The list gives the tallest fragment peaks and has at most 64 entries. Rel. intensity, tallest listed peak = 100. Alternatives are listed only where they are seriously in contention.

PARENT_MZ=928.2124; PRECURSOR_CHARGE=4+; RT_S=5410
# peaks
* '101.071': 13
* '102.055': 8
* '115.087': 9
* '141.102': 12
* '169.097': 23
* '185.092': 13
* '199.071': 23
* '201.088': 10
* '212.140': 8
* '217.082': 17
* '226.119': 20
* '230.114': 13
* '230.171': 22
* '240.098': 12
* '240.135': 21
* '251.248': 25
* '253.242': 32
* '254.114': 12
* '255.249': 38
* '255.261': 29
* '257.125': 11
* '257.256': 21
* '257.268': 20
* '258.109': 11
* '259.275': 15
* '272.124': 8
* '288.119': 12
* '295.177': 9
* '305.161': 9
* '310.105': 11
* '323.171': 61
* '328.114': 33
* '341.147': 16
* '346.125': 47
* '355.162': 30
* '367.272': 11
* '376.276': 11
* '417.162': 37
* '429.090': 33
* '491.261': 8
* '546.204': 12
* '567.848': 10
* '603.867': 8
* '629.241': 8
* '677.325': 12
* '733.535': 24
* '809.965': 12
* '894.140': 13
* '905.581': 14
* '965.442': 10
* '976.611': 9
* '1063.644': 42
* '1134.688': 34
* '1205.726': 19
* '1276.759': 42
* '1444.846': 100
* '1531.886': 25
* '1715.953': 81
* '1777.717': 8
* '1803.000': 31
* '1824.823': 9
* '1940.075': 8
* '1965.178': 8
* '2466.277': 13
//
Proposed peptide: [+42.0106]-SSEAETQQQPPQPAADAESPSSPAAAASAGDK[+229.1629]K[+229.1629]
P(correct): 99%
Chemical formula: C149[13C]8H251N41[15N]2O60; Mass error: +2.3 ppm; Backbone bonds with an ion: 16 of 32; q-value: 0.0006; Precursor neutral mass: 3708.820 Da
Annotation: 1444.846 is y11, 323.171 is QPP internal, 346.125 is b3, 1063.644 is y6, 1276.759 is y9, 417.162 is b4, 1134.688 is y7, 328.114 is b3-H2O, 1803.000 is y15, 355.162 is PAAD internal, 1531.886 is y12, 733.535 is y2, 199.071 is b2-H2O, 169.097 is PA internal, 230.171 is tag ion, 240.135 is PAA internal, 226.119 is QP internal, 1205.726 is y8, 217.082 is b2, 905.581 is y4, 230.114 is TQ internal, 185.092 is SP internal, 101.071 is immonium Q, 254.114 is SPS-H2O internal, 546.204 is b5, 288.119 is SEA internal, 141.102 is PA-CO internal, 809.965 is y13++, 367.272 is y2++, 257.125 is QQ internal, 258.109 is AAD internal, 376.276 is y1, 567.848 is y7++, 201.088 is EA internal, 976.611 is y5, 491.261 is PPQPA internal, 629.241 is b6-H2O, 272.124 is SPS internal, 102.055 is a1

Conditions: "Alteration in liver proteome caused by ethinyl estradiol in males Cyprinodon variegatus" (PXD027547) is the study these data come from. Origin (species): Cyprinodon variegatus. Conditions of this sample: run type: fraction series; material: liver; sex: male; TMT mix: 5 ethinyl estradiol 100 ng/L pools and 5 solvent control (DMSO) pools; time: 7 days exposure. Enzyme used for proteolysis: trypsin. Instrument for these spectra: LTQ Orbitrap Elite.